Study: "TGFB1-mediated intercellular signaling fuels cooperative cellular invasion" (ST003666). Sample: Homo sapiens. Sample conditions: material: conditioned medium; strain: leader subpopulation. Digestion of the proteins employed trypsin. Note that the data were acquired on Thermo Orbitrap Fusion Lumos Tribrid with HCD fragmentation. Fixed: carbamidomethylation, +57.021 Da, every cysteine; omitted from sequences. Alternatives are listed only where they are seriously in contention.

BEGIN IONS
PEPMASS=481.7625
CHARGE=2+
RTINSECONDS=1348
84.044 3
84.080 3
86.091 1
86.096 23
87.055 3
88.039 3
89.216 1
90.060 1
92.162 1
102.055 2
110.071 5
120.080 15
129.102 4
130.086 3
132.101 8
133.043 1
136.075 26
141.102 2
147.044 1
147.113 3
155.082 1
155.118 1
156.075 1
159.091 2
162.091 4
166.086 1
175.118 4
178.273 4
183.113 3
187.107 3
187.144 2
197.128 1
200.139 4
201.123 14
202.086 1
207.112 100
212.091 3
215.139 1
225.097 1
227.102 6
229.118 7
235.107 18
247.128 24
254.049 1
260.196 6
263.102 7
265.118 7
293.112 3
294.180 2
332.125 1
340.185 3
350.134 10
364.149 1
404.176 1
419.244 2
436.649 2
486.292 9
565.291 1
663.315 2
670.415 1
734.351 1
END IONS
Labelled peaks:
147.113 → y1
260.196 → y2
486.292 → y4
670.415 → y6
293.112 → b2
364.149 → b3
129.102 → y1-18
130.086 → y1-17
265.118 → a2
340.185 → int LPE
84.044 → Imm-E-18
84.080 → Imm-K-17
86.096 → Imm-L/I
102.055 → Imm-E
136.075 → Imm-Y
Best hit: YEALPELK (confidence 60%)
Measured neutral mass: 961.510 Da